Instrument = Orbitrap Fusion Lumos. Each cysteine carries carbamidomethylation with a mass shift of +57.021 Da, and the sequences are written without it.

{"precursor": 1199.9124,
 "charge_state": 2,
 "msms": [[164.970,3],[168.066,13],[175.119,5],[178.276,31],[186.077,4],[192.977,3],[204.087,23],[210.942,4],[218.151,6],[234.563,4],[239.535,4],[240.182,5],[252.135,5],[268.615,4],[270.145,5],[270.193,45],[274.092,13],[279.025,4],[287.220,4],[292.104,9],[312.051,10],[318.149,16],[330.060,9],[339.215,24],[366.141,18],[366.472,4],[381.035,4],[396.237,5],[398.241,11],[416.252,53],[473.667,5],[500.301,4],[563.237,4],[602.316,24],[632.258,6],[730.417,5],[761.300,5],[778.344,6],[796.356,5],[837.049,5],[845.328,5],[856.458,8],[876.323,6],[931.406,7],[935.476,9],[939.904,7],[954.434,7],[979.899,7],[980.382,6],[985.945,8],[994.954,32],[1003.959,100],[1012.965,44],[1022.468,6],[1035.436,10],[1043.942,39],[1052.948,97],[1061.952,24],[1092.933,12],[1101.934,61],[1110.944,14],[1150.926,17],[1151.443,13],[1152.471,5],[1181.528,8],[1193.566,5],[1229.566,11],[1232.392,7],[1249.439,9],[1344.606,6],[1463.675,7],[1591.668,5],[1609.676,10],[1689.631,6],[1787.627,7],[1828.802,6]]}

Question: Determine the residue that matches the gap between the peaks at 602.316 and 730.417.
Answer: Between the peaks lies a gap of 128.101, matching lysine (K), for which the residue mass is 128.095.

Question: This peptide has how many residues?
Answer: Number of residues: 20.

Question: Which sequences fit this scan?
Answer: RLS(ph)GS(ph)S(ph)EDEEDS(ph)GKGEPTAK (0.99)

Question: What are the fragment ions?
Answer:
218.151,y2
252.135,internal PTA-H2O
270.145,internal PTA
270.193,b2
339.215,b3-H3PO4
396.237,b4-H3PO4
398.241,y4-H2O
416.252,y4
563.237,b5-H3PO4
602.316,y6
730.417,y7
856.458,y9-H3PO4
954.434,y9
1150.926,parent-H3PO4++
1151.443,parent-H3PO4++ 13C
1229.566,y12-H3PO4
1232.392,b10-H3PO4
1344.606,y13-H3PO4

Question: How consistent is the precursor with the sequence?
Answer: The error is +2.1 ppm relative to the theoretical m/z of 1199.9099.

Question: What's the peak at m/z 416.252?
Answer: That's y4 at m/z 416.252, in other words the last 4 residues (PTAK), charge 1+.